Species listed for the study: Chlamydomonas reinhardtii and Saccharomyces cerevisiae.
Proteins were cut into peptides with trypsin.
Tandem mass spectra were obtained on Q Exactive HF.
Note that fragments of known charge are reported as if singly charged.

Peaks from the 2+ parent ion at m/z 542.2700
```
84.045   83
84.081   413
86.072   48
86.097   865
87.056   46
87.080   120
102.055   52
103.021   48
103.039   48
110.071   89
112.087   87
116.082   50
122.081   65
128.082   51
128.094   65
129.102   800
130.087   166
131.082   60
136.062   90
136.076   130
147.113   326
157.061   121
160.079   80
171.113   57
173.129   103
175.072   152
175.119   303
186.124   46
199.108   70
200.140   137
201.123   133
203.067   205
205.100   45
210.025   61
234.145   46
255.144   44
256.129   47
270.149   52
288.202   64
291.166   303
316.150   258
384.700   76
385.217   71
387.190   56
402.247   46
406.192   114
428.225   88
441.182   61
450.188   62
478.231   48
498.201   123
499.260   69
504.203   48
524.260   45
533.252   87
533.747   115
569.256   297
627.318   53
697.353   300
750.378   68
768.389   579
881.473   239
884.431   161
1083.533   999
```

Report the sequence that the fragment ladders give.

Converting the precursor at m/z 542.2700 (2+) to neutral mass gives 1082.525 Da.

In the y series, reading runs from the C-terminus and begins at water plus a proton (19.018):
y1 147.113: +128.095 = K
y2 234.145: +87.032 = S
y3 291.166: +57.021 = G
y4 406.192: +115.026 = D
y5 569.256: +163.064 = Y
y6 697.353: +128.097 = K
y7 768.389: +71.036 = A
y8 881.473: +113.084 = L/I
The whole peptide (MH+) lies 202.06 above the last y ion, matching a gap, perhaps A + M, or D + S

b ions: N-terminus first, starting mass one proton (1.007):
b2 203.067: +202.060 = a gap, perhaps A + M, or D + S
b3 316.150: +113.083 = L/I
b4 387.190: +71.040 = A

Putting the steps together: <gap 202.060>LAKYDGSK. This is not a full sequence. L is written for L/I.

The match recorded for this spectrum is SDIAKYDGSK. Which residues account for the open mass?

Gap 202.060 -> SD (202.059)
Whole peptide: calculated 1082.524 Da, measured 1082.525.

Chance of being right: 99%
Peak labels: 147.113 -> y1, 234.145 -> y2, 291.166 -> y3, 406.192 -> y4, 569.256 -> y5, 697.353 -> y6, 768.389 -> y7, 384.700 -> y7^2+, 881.473 -> y8, 203.067 -> b2, 316.150 -> b3, 387.190 -> b4, 129.102 -> y1-18, 130.087 -> y1-17, 750.378 -> y7-18, 175.072 -> a2, 1083.533 -> p, 200.140 -> internal-AK, 478.231 -> internal-AKYD, 84.081 -> K-17 immonium, 86.097 -> L/I immonium, 136.076 -> Y immonium